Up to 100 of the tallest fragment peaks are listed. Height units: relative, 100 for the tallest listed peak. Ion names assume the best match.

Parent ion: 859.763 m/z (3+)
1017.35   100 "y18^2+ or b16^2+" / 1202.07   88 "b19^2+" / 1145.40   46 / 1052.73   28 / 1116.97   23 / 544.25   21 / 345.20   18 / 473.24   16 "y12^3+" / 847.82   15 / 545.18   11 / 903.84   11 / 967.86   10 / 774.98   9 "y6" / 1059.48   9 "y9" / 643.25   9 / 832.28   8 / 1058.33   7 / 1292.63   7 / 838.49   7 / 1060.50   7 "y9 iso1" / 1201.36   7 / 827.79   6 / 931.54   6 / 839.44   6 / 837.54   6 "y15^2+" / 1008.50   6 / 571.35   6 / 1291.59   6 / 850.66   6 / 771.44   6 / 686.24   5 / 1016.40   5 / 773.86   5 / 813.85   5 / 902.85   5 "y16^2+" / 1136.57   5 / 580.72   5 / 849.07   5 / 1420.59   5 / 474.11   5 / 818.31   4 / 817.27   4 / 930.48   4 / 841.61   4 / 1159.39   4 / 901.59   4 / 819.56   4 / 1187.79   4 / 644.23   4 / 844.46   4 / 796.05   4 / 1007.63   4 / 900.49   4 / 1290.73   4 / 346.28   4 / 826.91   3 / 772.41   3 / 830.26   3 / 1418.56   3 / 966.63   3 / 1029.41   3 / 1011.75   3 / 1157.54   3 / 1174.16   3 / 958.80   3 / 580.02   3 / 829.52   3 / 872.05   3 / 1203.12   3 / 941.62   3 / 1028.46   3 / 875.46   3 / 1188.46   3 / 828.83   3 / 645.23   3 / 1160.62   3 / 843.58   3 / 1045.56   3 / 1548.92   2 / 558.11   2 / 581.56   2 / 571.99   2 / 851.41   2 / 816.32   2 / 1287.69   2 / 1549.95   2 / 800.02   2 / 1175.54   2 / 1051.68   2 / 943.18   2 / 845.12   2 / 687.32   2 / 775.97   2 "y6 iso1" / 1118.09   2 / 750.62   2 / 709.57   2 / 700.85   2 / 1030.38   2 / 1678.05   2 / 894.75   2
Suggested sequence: (tmt)-WEEVMANAQETGNLVMDVRR (very likely)
Modifications: a TMT 6/10/11-plex tag on the N-terminus; Elemental formula: C106[13C]4H178N31[15N]O35S2; Calculated mass: 2576.2678 Da; Explained intensity: 33%; Bonds covered: 6 of 19; Neutral mass: 2576.267 Da; Residues whose order the peaks leave open: W1-V4, A6-A8, Q9-T11, G12-L14, V15-R19

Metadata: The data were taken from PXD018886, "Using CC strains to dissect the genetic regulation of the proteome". Derived from Mus musculus. Sample details: material: liver; strain: Collaborative Cross inbred strains (mixed); mixed: 10 Collaborative Cross mice of both sexes plus pooled reference channel. The sample was digested using trypsin. Run on Orbitrap Fusion Lumos, fragmented with CID. MS2 resolution: low (0.5 m/z tolerance).